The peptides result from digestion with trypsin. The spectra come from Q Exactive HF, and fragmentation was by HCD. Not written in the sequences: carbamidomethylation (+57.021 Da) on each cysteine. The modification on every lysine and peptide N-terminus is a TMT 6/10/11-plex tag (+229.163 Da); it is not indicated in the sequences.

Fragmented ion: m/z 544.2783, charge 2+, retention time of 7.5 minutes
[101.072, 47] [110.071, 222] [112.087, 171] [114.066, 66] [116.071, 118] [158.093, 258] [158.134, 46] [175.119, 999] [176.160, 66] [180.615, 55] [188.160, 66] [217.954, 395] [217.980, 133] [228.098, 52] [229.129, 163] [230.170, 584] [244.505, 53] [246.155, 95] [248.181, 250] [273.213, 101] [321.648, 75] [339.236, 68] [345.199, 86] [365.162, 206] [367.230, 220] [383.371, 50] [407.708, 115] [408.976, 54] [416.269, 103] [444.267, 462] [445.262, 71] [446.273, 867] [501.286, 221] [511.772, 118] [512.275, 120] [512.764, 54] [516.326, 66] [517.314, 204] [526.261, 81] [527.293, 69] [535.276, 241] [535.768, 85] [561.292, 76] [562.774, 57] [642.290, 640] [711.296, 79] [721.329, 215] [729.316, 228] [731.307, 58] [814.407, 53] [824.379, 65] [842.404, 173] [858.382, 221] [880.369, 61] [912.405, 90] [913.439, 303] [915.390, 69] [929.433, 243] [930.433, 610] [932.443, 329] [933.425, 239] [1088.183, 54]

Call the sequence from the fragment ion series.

The 2+ precursor at m/z 544.2783 corresponds to a neutral mass of 1086.542 Da.

The y-ion series, read from the C-terminus, with a start of 19.018 (water plus a proton):
y1 175.119: +156.101 = R
y2 246.155: +71.036 = A
y4 446.273: +200.118 = tentatively L/I + S, or T + V, order unknown
y5 561.292: +115.019 = D
y6 721.329: +160.037 = C(+57.02)
Gap from the last y ion to MH+: 366.22 = H with the terminal +229.16

Starting from a proton (1.007), the b series reads from the N-terminus:
b1 367.230: +366.223 = H with the terminal +229.16
b3 642.290: +275.060 = tentatively C(+57.02) + D, order unknown
b4 729.316: +87.026 = S
b5 842.404: +113.088 = L/I
b6 913.439: +71.035 = A
From the last b ion to the whole peptide (MH+, less water): 156.10 = R

The peptide comes out as HCDSIAR, calculated mass 1086.544 Da. Telling L from I takes more than these masses.

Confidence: 0.98
Explained peaks:
| m/z | ion |
|---|---|
| 110.071 | immonium H |
| 112.087 | immonium R-NH3 |
| 158.093 | y1-NH3 |
| 175.119 | y1 |
| 229.129 | y2-NH3 |
| 230.170 | intact tag |
| 246.155 | y2 |
| 339.236 | a1 |
| 365.162 | b4^2 |
| 367.230 | b1 |
| 446.273 | y4 |
| 535.276 | precursor-H2O^2 |
| 535.768 | precursor-NH3^2 |
| 561.292 | y5 |
| 642.290 | b3 |
| 711.296 | b4-H2O |
| 721.329 | y6 |
| 729.316 | b4 |
| 814.407 | a5 |
| 824.379 | b5-H2O |
| 842.404 | b5 |
| 913.439 | b6 |